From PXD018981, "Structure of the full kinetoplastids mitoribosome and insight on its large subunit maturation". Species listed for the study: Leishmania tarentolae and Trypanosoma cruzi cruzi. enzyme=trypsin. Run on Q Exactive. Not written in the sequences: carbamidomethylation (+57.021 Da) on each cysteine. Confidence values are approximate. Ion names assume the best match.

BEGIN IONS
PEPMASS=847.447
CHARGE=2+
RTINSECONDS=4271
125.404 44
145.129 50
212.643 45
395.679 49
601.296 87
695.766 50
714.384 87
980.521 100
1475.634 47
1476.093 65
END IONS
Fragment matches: y9 980.521, b5 601.296, b6 714.384
Match: IRSEDLPPPSLNAER - 0.60